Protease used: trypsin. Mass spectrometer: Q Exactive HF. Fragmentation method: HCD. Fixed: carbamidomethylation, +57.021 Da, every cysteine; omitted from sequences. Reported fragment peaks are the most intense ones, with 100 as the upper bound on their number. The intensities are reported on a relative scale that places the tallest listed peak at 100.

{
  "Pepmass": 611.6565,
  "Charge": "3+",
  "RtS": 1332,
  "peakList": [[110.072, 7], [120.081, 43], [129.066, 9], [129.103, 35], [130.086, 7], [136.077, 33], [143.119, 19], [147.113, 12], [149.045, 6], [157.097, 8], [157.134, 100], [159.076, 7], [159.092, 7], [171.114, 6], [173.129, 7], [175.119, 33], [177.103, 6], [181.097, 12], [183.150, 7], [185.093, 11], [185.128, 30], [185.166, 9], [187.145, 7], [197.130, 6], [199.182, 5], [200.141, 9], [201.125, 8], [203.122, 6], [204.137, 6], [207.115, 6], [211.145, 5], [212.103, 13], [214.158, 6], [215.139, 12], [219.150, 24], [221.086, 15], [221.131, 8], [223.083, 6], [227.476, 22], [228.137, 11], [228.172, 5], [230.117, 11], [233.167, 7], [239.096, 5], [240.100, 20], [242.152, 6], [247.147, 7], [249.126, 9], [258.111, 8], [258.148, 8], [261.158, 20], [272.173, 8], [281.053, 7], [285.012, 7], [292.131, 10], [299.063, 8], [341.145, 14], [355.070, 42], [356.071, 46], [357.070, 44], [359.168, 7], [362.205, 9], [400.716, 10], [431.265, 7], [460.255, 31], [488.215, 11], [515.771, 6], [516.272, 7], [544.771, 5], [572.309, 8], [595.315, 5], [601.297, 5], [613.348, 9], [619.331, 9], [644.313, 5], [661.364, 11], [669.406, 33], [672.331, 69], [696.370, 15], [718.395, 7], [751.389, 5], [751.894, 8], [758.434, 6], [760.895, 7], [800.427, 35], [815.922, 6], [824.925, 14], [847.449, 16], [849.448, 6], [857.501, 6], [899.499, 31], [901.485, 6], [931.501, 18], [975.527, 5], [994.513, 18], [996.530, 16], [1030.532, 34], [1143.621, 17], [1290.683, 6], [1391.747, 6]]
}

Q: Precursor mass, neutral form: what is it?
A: The value is 1831.948 Da, the product of (m/z − 1.00728) and 3.

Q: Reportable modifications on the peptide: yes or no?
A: No, none.

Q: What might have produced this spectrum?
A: AIEQTFLMVKPDGVER
Conf.: 0.99

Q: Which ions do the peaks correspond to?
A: y1 (175.119), y4 (460.255), y6 (672.331), y7 (800.427), y7^2 (400.716), y8 (899.499), y9 (1030.532), y9^2 (515.771), y10 (1143.621), y10^2 (572.309), y11 (1290.683), y12 (1391.747), y12^2 (696.370), y14^2 (824.925), b2 (185.128), y13-18^2 (751.389), y13-17^2 (751.894), y14-18^2 (815.922), a2 (157.134), int. TFL (362.205), Imm-F (120.081), y9^2 13C (516.272)